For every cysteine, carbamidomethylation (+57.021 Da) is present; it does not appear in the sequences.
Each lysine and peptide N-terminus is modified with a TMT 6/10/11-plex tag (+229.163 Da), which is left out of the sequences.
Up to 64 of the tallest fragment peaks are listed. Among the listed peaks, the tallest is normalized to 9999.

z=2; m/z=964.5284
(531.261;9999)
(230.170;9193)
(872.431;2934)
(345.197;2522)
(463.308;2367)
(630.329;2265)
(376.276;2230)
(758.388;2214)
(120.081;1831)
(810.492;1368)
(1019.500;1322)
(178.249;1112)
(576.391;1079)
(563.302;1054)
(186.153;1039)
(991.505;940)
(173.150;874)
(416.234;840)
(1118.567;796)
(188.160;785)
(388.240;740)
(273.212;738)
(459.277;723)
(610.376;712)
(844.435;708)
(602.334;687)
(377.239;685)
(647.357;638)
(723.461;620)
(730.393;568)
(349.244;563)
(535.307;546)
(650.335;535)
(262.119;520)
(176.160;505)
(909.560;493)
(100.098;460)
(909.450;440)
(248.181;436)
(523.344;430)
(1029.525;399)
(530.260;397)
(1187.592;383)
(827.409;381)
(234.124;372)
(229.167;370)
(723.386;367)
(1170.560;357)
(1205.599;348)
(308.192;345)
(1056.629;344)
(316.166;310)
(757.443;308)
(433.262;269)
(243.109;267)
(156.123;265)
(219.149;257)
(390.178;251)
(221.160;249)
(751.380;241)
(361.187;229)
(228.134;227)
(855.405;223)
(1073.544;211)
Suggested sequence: DADVQNFVSFISK, probability 0.99
Formula: C82[13C]8H140N18[15N]2O26
Theoretical neutral mass: 1927.0457 Da
Error: -1.8 ppm
Bonds covered: 12 of 12
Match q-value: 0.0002
Observed mass: 1927.042 Da
Peak identities:
y1 376.28
y2 463.31
y3 576.39
y4 723.46
y5 810.49
y6 909.56
y7 1056.63
b1 345.20
b2 416.23
b3 531.26
b4 630.33
b5 758.39
b6 872.43
b7 1019.50
b8 1118.57
b9 1205.60
b6-NH3 855.41
b9-H2O 1187.59
a2 388.24
a4 602.33
a5 730.39
a6 844.44
a7 991.51
int(VQ) 228.13
int(NF-CO) 234.12
int(QN) 243.11
int(NF) 262.12
int(NFV) 361.19
int(QNF) 390.18
Imm-F 120.08
intact tag 230.17

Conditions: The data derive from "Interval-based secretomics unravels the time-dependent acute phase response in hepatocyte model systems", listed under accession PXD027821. The sample derives from Homo sapiens. Conditions of this sample: material: secretome (cell culture supernatant). Peptides were produced with trypsin as the protease. The instrument in this experiment was Q Exactive.